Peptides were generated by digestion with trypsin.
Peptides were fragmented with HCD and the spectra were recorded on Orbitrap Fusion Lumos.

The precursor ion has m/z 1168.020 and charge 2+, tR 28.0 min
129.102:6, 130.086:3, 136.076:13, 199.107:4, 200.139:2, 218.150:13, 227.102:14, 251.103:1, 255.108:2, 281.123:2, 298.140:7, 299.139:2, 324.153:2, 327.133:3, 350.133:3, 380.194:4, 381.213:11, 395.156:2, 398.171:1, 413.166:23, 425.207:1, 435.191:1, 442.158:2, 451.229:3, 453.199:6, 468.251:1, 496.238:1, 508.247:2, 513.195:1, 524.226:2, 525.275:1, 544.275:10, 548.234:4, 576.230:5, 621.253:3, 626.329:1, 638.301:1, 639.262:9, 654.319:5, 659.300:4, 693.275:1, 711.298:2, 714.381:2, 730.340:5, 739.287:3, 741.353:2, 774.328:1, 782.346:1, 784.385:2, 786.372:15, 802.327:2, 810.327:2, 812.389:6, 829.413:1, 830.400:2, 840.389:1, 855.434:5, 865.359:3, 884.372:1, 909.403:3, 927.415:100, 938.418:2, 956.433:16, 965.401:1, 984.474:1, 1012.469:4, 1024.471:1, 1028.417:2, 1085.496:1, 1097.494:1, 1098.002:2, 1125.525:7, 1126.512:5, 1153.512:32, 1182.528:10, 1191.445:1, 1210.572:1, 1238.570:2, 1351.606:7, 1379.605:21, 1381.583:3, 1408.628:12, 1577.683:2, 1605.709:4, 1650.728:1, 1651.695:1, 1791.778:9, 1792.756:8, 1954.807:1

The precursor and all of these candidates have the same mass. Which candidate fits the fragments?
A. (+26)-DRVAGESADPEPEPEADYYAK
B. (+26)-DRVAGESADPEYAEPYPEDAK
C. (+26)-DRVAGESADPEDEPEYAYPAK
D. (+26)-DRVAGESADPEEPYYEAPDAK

A; (+26)-DRVAGESADPEPEPEADYYAK. Matches among the b and y ions: 21 for A, 12 for B, 12 for C and 14 for D.

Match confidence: very likely
Peak assignments: 129.102 [y1-H2O], 130.086 [y1-NH3], 136.076 [imm. Y], 199.107 [int(PE-CO)], 200.139 [y2-H2O], 218.150 [y2], 227.102 [int(PE)], 281.123 [b2-NH3], 298.140 [int(PEA)], 299.139 [int(YY-CO)], 324.153 [int(PEP)], 327.133 [int(YY)], 350.133 [int(ADY)], 380.194 [b3-NH3], 381.213 [y3], 398.171 [int(YYA)], 413.166 [int(ADPE)], 442.158 [int(DYY)], 451.229 [b4-NH3], 453.199 [int(PEPE)], 468.251 [b4], 508.247 [b5-NH3], 513.195 [int(ADYY)], 525.275 [b5], 544.275 [y4], 576.230 [int(PEADY)], 626.329 [a6], 639.262 [int(PEPEAD)], 654.319 [b6], 659.300 [y5], 730.340 [y6], 739.287 [int(PEADYY)], 741.353 [b7], 812.389 [b8], 909.403 [b9-H2O], 927.415 [b9], 938.418 [y8-H2O], 956.433 [y8], 1024.471 [b10], 1097.494 [y20++], 1098.002 [y20++ isotope], 1153.512 [b11], 1182.528 [y10], 1351.606 [a13], 1379.605 [b13], 1408.628 [y12], 1605.709 [b15], 1791.778 [b17], 1792.756 [y16-H2O], 1954.807 [b18]